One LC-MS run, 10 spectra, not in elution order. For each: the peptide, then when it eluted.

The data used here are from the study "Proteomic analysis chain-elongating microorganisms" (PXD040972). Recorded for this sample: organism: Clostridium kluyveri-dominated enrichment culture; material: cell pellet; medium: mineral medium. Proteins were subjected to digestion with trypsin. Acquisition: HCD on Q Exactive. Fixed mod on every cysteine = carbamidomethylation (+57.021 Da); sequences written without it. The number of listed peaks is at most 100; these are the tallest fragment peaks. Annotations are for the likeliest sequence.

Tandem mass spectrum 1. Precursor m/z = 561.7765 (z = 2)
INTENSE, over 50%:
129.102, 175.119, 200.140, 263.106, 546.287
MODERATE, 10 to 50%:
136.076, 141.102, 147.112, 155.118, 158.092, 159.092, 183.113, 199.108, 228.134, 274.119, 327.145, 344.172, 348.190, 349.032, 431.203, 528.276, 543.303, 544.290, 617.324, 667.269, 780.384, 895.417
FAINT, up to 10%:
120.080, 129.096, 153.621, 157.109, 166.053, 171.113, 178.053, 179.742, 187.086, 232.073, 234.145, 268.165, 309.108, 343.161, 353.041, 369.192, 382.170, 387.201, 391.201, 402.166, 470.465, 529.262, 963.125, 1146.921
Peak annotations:
y1 147.11
y2 234.15
y3 348.19
y5 546.29
y6 617.32
y7 780.38
y8 895.42
b2 228.13
b3 343.16
y1-H2O 129.10
y5-H2O 528.28
y5-NH3 529.26
a2 200.14
imm(Y) 136.08
Suggested sequence: NIDYAPTNSK (99%)
Retention time: 23.3 min

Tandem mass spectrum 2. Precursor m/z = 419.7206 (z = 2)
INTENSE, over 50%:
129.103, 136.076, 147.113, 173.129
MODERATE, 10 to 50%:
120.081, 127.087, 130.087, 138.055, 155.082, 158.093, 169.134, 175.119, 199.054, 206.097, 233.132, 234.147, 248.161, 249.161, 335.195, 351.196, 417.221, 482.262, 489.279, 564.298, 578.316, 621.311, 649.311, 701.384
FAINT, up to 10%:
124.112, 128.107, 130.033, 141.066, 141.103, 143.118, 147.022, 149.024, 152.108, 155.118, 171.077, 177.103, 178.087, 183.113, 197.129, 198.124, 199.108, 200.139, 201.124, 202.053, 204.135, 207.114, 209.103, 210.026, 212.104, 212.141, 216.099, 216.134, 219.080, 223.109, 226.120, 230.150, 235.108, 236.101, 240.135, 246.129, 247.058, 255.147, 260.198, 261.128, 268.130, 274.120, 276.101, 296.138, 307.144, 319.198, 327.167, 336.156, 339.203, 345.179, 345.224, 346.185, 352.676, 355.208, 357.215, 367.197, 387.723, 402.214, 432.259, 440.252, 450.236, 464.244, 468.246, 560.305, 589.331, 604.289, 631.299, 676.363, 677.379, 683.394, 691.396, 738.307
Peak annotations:
y1 147.11
y2 234.15
y3 335.20
y6 578.32
y7 691.40
b2 261.13
y1-H2O 129.10
y1-NH3 130.09
y2-H2O 216.13
y6-H2O 560.31
b2-CH4SO 197.13
b5-CH4SO 440.25
a2 233.13
precursor-CH4SO(2+) 387.72
Suggested sequence: M[+15.9949]IGSVTSK (98%)
Retention time: 7.5 min

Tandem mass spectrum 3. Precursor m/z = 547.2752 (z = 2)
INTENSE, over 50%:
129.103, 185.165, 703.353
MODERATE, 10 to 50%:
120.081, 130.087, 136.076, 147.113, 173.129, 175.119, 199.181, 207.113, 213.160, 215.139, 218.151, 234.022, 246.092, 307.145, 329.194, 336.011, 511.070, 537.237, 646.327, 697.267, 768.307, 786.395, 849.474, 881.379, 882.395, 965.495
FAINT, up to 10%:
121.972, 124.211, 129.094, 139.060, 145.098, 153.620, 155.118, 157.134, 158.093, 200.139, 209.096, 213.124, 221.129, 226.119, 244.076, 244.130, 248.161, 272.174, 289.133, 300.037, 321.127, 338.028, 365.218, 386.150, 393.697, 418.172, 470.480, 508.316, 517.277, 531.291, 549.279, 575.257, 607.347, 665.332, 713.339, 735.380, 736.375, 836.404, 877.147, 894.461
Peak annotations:
y1 147.11
y2 307.15
y4 537.24
y5 697.27
y6 768.31
y7 881.38
b2 213.16
y1-H2O 129.10
y1-NH3 130.09
y2-H2O 289.13
y3-H2O 418.17
a2 185.17
Suggested sequence: VILACTECK (99%)
Retention time: 27.5 min

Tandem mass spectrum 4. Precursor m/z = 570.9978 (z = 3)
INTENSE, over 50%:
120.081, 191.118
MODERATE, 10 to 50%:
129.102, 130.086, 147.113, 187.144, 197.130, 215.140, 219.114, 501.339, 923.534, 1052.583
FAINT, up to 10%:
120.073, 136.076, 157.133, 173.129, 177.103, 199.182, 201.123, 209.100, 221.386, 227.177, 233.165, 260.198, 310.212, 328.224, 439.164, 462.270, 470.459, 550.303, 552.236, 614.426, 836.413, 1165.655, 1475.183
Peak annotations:
y1 147.11
y2 260.20
y5 501.34
y6 614.43
y9 923.53
y9(2+) 462.27
y10 1052.58
y11 1165.66
b2 219.11
y1-H2O 129.10
y1-NH3 130.09
a2 191.12
int IT-CO 187.14
int IT-H2O 197.13
int IL-CO 199.18
int IT 215.14
int IL 227.18
int ITI-H2O 310.21
int ITI 328.22
imm(F) 120.08
Suggested sequence: AFITILEGHDIALGIK (99%)
Retention time: 107.8 min

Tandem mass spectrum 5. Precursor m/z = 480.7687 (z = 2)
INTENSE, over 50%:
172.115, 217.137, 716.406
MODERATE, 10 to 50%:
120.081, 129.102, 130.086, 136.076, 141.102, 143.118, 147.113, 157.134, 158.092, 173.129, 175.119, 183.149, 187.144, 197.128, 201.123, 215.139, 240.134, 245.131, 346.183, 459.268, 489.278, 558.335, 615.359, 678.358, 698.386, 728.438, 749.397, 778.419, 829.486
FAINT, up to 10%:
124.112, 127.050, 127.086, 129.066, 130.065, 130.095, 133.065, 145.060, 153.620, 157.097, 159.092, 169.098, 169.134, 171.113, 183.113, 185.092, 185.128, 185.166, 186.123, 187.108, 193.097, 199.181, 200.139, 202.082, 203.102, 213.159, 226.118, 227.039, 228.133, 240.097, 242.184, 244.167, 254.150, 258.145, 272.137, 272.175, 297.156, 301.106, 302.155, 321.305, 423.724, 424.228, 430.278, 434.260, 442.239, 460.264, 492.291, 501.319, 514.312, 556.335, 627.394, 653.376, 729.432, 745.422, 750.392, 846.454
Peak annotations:
y1 175.12
y3 346.18
y4 459.27
y5 558.34
y7 716.41
y8 829.49
b2 245.13
b3 302.16
b6 615.36
y1-NH3 158.09
y2-NH3 272.14
y4-NH3 442.24
y7-H2O 698.39
a2 217.14
int GTV-H2O 240.13
int GTV 258.15
Suggested sequence: MIGTVLGNR (99%)
Retention time: 44.2 min

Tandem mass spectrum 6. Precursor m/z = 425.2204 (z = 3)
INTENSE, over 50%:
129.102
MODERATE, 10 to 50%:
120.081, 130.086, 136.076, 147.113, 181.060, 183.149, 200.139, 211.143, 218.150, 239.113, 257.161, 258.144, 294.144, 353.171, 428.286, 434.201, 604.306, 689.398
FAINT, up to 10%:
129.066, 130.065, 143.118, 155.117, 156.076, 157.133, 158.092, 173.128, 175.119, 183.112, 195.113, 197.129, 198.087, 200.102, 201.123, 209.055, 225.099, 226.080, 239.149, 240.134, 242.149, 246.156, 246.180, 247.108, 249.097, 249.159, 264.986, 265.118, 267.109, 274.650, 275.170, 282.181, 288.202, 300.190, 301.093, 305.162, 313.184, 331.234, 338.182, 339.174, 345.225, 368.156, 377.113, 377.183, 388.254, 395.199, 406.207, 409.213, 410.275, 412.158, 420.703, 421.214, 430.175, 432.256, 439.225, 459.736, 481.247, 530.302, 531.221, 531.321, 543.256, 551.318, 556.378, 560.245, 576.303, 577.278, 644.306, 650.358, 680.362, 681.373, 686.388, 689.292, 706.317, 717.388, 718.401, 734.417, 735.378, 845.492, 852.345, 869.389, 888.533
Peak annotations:
y1 147.11
y2 275.17
y3 388.25
y4 551.32
y5 680.36
y6(2+) 409.21
y7(2+) 459.74
y1-H2O 129.10
y1-NH3 130.09
y2-H2O 257.16
y2-NH3 258.14
b2-H2O 225.10
b2-NH3 226.08
b3-H2O 338.18
b4-H2O 439.23
b6-NH3 706.32
b6-H2O(2+) 353.17
int THE 368.16
int THEY 531.22
int HEYI 543.26
imm(Y) 136.08
Suggested sequence: QNLTHEYIQK (90%)
Retention time: 24.0 min

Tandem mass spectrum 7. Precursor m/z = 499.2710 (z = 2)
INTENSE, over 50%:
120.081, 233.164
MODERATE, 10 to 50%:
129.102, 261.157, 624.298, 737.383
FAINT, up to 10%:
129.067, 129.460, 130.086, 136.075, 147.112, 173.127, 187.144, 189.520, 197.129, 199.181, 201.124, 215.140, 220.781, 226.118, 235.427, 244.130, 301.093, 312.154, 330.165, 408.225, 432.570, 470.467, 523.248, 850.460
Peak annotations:
y1 147.11
y3 408.23
y4 523.25
y5 624.30
y7 850.46
b2 261.16
b6 737.38
y1-H2O 129.10
y1-NH3 130.09
y2-NH3 244.13
a2 233.16
int LT-CO 187.14
int LT-H2O 197.13
int LT 215.14
int LTD-H2O 312.15
int LTD 330.17
imm(F) 120.08
Suggested sequence: FLLTDFNK (99%)
Retention time: 81.8 min

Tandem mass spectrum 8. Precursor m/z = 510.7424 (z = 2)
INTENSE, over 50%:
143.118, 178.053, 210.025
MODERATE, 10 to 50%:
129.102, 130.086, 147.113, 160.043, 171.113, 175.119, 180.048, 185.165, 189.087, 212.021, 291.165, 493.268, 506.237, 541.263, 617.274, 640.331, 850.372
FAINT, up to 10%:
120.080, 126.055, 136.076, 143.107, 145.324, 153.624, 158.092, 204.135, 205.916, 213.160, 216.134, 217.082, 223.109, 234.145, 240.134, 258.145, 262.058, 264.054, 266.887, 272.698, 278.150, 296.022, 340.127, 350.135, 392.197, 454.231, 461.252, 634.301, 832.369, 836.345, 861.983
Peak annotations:
y1 147.11
y2 278.15
y3 392.20
y4 506.24
y5 634.30
y7 850.37
b2 171.11
b3 258.15
y1-H2O 129.10
y1-NH3 130.09
y5-NH3 617.27
y7-H2O 832.37
b3-H2O 240.13
a2 143.12
Suggested sequence: GISEQNNMK (99%)
Retention time: 9.4 min

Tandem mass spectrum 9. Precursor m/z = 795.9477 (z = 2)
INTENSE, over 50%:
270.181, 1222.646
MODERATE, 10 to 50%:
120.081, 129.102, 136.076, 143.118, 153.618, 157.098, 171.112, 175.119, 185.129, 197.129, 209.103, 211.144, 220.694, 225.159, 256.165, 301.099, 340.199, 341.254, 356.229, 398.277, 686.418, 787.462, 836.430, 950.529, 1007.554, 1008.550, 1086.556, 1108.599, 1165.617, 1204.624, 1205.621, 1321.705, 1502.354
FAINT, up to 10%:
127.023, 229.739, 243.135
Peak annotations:
y1 175.12
y6 686.42
y7 787.46
y8 950.53
y9 1007.55
y10 1108.60
y11 1165.62
y12 1222.65
y13 1321.71
b2 157.10
b3 270.18
y12-H2O 1204.62
y12-NH3 1205.62
a2 129.10
int GI-CO 143.12
int GI 171.11
int EL 243.14
imm(Y) 136.08
y9 M+1 1008.55
Suggested sequence: VGIVGGTGYTGVELLR (99%)
Retention time: 97.6 min

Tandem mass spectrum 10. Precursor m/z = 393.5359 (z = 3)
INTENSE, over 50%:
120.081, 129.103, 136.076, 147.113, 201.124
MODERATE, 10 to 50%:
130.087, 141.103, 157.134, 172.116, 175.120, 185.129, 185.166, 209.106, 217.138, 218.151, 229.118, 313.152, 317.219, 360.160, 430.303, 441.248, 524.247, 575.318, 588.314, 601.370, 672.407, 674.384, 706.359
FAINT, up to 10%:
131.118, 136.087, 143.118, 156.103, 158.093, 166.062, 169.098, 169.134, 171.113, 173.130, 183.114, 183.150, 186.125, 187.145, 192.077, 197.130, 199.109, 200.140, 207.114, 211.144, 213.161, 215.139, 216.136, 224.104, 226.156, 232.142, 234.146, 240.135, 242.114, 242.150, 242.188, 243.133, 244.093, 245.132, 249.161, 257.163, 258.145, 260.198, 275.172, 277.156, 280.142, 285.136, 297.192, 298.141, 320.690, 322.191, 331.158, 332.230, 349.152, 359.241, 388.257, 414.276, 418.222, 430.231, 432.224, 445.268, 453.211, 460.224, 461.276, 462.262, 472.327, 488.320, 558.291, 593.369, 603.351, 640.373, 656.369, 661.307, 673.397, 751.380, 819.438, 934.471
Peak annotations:
y1 147.11
y3 332.23
y4 461.28
y5 575.32
y6 706.36
y7 819.44
y8 934.47
b2 245.13
b3 360.16
y1-H2O 129.10
y1-NH3 130.09
y5-NH3 558.29
a2 217.14
Suggested sequence: MIDIMNEGKK (99%)
Further peaks fit a co-eluting peptide: KPSGAFYIVAK/3 at m/z 394.23, with y2 218.15, b2 226.16, y3 317.22, y4 430.30, b5 441.25, b6 588.31, y5 593.37, b7 751.38
Retention time: 42.0 min